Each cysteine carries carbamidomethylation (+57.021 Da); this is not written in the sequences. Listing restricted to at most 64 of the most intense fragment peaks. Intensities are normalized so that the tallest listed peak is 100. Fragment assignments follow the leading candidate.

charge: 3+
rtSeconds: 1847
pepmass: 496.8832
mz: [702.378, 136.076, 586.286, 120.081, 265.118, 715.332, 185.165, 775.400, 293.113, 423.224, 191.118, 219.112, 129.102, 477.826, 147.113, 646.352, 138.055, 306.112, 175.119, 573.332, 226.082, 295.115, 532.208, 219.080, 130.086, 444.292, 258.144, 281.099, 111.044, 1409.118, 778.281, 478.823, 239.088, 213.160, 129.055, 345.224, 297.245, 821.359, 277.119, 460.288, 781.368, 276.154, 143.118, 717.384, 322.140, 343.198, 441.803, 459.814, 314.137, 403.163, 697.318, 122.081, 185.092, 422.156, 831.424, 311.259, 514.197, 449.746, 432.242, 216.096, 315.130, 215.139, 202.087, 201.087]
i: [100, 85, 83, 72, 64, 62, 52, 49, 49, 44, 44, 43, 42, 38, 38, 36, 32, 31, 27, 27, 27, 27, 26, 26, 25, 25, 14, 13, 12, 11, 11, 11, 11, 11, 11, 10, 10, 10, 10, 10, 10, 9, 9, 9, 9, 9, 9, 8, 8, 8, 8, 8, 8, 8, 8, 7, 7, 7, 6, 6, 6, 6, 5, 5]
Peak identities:
120.081 → Imm-F
129.102 → y1-H2O
130.086 → y1-NH3
136.076 → Imm-Y
147.113 → y1
219.080 → b2
258.144 → y2-H2O
276.154 → y2
306.112 → b3
314.137 → internal SPE
403.163 → b4
423.224 → y3
514.197 → b5-H2O
532.208 → b5
586.286 → y4
697.318 → y5-H2O
715.332 → y5
Putative peptide: AM(+15.99)SPENQEYFEK [0.99]
Modifications: oxidation on M2 | Chemical formula: C64H93N15O24S | Calculated monoisotopic mass: 1487.6239 Da | Intensity explained: 39% | Backbone bonds with an ion: 9 of 11 | Source protein: Rho-related BTB domain-containing protein 2 (RHOBTB2, Q9BYZ6) | Neutral mass: 1487.628 Da | Residues whose order the peaks leave open: A1-M2, N6-Q7

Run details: The specimen is from Homo sapiens. Digested with trypsin. Precursor fragmentation: HCD.